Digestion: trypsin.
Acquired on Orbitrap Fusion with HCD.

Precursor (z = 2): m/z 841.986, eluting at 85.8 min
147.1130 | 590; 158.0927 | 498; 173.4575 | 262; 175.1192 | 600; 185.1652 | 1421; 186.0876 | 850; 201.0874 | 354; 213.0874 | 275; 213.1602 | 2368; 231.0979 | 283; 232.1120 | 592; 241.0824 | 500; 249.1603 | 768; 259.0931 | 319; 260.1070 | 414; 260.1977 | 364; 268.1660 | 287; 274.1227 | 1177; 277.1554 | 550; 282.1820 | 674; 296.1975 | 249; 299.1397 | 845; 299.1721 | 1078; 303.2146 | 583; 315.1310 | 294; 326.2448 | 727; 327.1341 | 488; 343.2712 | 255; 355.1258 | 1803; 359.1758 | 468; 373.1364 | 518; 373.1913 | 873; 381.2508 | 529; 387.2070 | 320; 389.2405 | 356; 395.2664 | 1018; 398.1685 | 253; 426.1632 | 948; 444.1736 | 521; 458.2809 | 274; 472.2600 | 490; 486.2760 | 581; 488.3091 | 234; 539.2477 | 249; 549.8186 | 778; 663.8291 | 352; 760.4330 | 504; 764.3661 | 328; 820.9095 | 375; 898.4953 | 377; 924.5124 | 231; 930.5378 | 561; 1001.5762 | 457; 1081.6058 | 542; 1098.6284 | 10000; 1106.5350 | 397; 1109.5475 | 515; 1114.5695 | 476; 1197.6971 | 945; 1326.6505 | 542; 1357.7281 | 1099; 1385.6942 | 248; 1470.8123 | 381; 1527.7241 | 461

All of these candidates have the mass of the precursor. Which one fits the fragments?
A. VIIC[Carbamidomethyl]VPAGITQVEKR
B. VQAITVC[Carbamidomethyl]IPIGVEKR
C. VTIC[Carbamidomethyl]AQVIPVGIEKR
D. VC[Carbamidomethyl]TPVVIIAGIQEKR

Choice A, VIIC[Carbamidomethyl]VPAGITQVEKR.

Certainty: 99%
Peak identities: [(158.09, "y1-17"), (175.12, "y1"), (185.17, "a2"), (213.16, "b2"), (232.11, "internal C[Carbamidomethyl]V-28"), (260.11, "internal C[Carbamidomethyl]V"), (268.17, "internal VPA"), (274.12, "internal IC[Carbamidomethyl]"), (303.21, "y2"), (326.24, "b3"), (373.19, "internal IC[Carbamidomethyl]V"), (387.21, "internal IIC[Carbamidomethyl]"), (458.28, "a4"), (486.28, "b4"), (549.82, "y10^2"), (760.43, "y6"), (930.54, "y8"), (1001.58, "y9"), (1081.61, "y10-17"), (1098.63, "y10"), (1197.70, "y11"), (1357.73, "y12"), (1470.81, "y13")]
Looks chimeric with: EENAIYYLGGSPDSEHMRDVLK, 3+, precursor 841.73. Ions: y1 147.11, b2 259.09, y2 260.20, b3 373.14, b4 444.17, y7 898.50, y9 1114.57, y11 1326.65, y14 1527.72